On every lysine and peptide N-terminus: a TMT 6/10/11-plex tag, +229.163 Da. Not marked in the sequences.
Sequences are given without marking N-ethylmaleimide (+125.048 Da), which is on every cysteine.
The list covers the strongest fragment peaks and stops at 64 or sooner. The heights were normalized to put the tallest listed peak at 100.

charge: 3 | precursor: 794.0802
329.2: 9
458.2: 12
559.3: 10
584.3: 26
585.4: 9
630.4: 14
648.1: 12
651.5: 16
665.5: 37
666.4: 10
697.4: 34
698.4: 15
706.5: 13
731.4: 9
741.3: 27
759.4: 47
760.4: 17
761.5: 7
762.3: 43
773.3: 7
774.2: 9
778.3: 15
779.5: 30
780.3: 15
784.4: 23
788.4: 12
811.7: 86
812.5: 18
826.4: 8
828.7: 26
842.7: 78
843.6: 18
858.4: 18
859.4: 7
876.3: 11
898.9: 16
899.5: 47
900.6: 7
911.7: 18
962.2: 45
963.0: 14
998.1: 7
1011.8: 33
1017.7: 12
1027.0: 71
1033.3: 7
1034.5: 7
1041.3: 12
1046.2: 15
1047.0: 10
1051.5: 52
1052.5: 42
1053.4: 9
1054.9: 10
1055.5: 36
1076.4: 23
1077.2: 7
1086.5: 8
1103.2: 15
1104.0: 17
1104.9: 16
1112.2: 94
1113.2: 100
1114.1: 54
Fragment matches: 329.2 b1 | 458.2 b2 | 559.3 b3 | 584.3 y5 | 585.4 y5 isotope | 630.4 b4 | 648.1 y11²⁺ | 665.5 b9²⁺ | 697.4 y6 | 698.4 y6 isotope | 731.4 a5 | 741.3 b5-H2O | 759.4 b5 | 760.4 b5 isotope | 762.3 y12²⁺ | 788.4 parent-H2O³⁺ | 811.7 y13²⁺ | 826.4 y7 | 842.7 b12²⁺ | 858.4 b6 | 859.4 b6 isotope | 898.9 b13²⁺ | 911.7 y15²⁺ | 962.2 y16²⁺ | 1011.8 b15²⁺ | 1027.0 y17²⁺ | 1034.5 y9-NH3 | 1046.2 b16-H2O²⁺ | 1051.5 y9 | 1052.5 y9 isotope | 1055.5 b16²⁺ | 1086.5 b7
Call: VETAEVCSRPQELPQSPR
Match probability: 99%
Modifications: only the fixed ones; Chemical formula: C98[13C]4H167N28[15N]O34S; Monoisotopic mass: 2379.2055 Da; Explained intensity: 56%; Protein match: Ubiquitin carboxyl-terminal hydrolase MINDY-1 (Mindy1, Q76LS9); Protein's organism: Mus musculus; Observed mass: 2379.219 Da

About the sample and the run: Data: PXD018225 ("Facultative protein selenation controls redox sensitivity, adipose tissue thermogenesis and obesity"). The sample was sourced from Mus musculus. For digestion, trypsin was used. Fragment spectra were generated by CID and measured on LTQ Orbitrap Velos. MS2 resolution: low (0.5 m/z tolerance).